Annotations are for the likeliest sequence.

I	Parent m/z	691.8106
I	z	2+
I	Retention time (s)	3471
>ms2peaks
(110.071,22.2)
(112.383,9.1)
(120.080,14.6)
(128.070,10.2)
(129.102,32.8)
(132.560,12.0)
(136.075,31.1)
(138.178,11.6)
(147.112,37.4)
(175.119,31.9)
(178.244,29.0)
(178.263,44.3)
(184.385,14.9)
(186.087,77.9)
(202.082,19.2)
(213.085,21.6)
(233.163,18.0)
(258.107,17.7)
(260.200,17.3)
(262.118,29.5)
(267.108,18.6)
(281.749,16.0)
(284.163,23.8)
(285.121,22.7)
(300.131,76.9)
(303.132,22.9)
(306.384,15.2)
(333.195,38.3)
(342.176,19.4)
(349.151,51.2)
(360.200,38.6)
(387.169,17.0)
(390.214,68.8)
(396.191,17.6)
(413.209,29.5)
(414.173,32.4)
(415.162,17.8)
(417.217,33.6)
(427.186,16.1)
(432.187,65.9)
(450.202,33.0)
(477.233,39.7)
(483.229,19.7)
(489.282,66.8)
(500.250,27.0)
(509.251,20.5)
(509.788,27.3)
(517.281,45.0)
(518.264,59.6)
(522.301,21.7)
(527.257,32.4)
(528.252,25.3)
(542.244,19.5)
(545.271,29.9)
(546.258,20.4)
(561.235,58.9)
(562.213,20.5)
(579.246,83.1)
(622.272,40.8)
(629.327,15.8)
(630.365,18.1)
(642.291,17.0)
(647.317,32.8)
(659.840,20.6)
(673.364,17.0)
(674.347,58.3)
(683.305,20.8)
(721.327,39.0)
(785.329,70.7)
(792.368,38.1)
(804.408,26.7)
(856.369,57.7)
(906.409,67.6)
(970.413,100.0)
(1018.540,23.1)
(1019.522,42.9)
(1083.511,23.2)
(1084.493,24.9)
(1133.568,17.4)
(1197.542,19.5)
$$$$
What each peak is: 175.12 y1 +R; 360.20 y3 +AN; 622.27 y5 +M(+15.99)D; 785.33 y6 +Y; 856.37 y7 +A; 970.41 y8 +N; 542.24 y9++ +L; 1197.54 y10 +N; 186.09 b2 +AN; 300.13 b3 +N; 413.21 b4 +L; 527.26 b5 +N; 721.33 y6-CH4SO; 792.37 y7-CH4SO; 906.41 y8-CH4SO; 396.19 b4-NH3; 509.25 b5-H2O; 683.31 prec-NH3++; 342.18 NNL internal; 349.15 NAY internal; 136.08 immonium Y
Possible sequences:
1. ANNLNAYM(+15.99)DANR [0.99]
PTMs: oxidation on M8; Explained intensity: 35%; Precursor neutral mass: 1381.607 Da; Residues whose order the peaks leave open: A1-N2, M8-D9, A10-N11

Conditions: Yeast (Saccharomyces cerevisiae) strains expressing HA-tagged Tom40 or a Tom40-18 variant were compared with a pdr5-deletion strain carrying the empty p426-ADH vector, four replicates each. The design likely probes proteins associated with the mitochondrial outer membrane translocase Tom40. Sample conditions: organism: Saccharomyces cerevisiae. Cleaved with trypsin. Peptide fragmentation: HCD.